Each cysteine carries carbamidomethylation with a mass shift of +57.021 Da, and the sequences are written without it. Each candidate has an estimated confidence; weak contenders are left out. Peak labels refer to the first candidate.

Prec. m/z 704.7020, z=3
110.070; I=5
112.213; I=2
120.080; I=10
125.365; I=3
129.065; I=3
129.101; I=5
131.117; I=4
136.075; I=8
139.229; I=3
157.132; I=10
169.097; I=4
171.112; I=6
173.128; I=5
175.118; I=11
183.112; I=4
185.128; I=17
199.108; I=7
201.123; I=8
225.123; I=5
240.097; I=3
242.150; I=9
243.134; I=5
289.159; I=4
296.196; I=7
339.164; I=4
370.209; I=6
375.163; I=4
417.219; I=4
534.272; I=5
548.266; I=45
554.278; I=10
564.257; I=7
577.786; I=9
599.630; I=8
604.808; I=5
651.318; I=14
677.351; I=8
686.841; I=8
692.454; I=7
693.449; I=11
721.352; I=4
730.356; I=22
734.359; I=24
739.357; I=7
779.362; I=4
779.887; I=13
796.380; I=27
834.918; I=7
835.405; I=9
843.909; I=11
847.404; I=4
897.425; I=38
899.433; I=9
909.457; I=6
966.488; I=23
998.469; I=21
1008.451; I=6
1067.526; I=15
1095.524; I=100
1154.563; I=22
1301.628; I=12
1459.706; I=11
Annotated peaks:
| m/z | ion |
|---|---|
| 175.118 | y1 |
| 289.159 | y2 |
| 417.219 | y3 |
| 554.278 | y4 |
| 739.357 | y6 |
| 796.380 | y7 |
| 909.457 | y8 |
| 966.488 | y9 |
| 1067.526 | y10 |
| 534.272 | y10 2+ |
| 1154.563 | y11 |
| 577.786 | y11 2+ |
| 1301.628 | y12 |
| 651.318 | y12 2+ |
| 686.841 | y13 2+ |
| 1459.706 | y14 |
| 730.356 | y14 2+ |
| 779.887 | y15 2+ |
| 843.909 | y16 2+ |
| 185.128 | b2 |
| 779.362 | y7-NH3 |
| 721.352 | y14-H2O 2+ |
| 834.918 | y16-H2O 2+ |
| 835.405 | y16-NH3 2+ |
| 899.433 | y17-NH3 2+ |
| 157.132 | a2 |
| 171.112 | internal GL |
| 242.150 | internal LQ |
| 370.209 | internal LQQ |
| 110.070 | imm(H) |
| 120.080 | imm(F) |
Candidates, best first:
  LALQQVSAFSTGLGNAHQNR: 0.99
Matched intensity: 47%; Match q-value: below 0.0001; Precursor neutral mass: 2111.084 Da

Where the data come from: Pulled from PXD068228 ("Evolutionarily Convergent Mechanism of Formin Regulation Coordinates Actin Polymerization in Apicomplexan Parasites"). The origin of the sample is Toxoplasma gondii ME49. Recorded for this sample: strain: ME49; extract: in-gel tryptic digest. Digestion was done with trypsin. Acquired on Orbitrap Eclipse.